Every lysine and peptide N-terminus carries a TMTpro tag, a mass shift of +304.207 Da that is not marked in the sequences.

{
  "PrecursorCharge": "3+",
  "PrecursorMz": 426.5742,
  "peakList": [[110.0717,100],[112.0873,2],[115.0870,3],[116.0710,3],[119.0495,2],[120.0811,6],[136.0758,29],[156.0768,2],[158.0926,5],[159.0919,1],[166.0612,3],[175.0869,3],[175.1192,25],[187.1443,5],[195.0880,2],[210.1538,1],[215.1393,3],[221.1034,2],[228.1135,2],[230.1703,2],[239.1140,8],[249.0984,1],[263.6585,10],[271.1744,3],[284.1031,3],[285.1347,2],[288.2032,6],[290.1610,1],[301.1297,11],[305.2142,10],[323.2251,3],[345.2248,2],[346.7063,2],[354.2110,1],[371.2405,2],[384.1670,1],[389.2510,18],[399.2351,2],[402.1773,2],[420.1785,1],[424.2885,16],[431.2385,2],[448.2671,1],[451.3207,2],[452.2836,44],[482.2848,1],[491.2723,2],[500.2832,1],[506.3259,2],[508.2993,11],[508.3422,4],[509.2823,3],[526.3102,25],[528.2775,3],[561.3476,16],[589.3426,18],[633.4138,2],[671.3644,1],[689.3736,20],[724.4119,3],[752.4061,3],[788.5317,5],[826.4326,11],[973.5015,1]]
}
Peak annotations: y1 +R 175.1192, y2 +L 288.2032, y3 +T 389.2510, y4 +H 526.3102, y4^2 263.6585, y5 +Y 689.3736, y6 +H 826.4326, b1 +F 452.2836, b2 +H 589.3426, b3 +Y 752.4061, y1-NH3 158.0926, y2-NH3 271.1744, y3-H2O 371.2405, y4-H2O 508.2993, y4-NH3 509.2823, y5-H2O 671.3644, a1 424.2885, a2 561.3476, a3 724.4119, int. TL-CO 187.1443, int. TL 215.1393, int. HT-H2O 221.1034, int. HT 239.1140, int. HY 301.1297, int. YHT-H2O 384.1670, int. YHT 402.1773, immonium H 110.0717, immonium R-NH3 112.0873, immonium F 120.0811, immonium Y 136.0758, whole tag 305.2142
Leading candidate: FHYHTLR, very high, 99%
Mods: only the fixed ones
Elemental formula: C54[13C]7H89N15[15N]2O13
Error: +0.5 ppm
Matched intensity: 86%
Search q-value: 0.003
Neutral mass: 1276.701 Da
Residues whose order the peaks leave open: none

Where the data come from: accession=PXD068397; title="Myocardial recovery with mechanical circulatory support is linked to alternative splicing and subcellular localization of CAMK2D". Organism of origin: Homo sapiens. Enzyme used for proteolysis: trypsin. Spectrometer: Q Exactive HF-X. Fragment m/z values are singly charged equivalents where a charge could be assigned, and as recorded otherwise.